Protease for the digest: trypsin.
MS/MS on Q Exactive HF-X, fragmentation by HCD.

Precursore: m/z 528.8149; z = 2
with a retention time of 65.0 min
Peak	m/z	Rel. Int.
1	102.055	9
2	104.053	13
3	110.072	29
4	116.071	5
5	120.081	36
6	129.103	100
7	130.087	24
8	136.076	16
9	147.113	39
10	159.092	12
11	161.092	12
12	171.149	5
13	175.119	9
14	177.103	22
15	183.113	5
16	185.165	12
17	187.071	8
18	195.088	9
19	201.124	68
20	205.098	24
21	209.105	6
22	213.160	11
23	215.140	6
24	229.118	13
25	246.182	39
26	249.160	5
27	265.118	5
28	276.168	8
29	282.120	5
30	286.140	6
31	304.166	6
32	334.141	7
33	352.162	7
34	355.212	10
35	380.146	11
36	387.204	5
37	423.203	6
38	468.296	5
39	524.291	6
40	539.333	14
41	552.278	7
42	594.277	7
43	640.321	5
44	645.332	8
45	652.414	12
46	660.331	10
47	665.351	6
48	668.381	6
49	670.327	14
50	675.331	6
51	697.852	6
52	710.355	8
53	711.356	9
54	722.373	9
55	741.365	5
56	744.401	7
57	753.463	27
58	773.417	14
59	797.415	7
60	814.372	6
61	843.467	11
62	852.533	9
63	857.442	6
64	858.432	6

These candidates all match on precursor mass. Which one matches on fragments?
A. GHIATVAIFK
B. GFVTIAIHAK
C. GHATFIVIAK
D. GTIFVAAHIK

Candidate B, GFVTIAIHAK. Per candidate, the matched b and y ions number 2 for A, 9 for B, 2 for C and 4 for D.

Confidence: 99%
Matched peaks:
  147.113 y1
  355.212 y3
  468.296 y4
  539.333 y5
  652.414 y6
  753.463 y7
  852.533 y8
  205.098 b2
  304.166 b3
  129.103 y1-H2O
  130.087 y1-NH3
  201.124 y2-NH3
  387.204 b4-H2O
  177.103 a2
  276.168 a3
  110.072 immonium H
  120.081 immonium F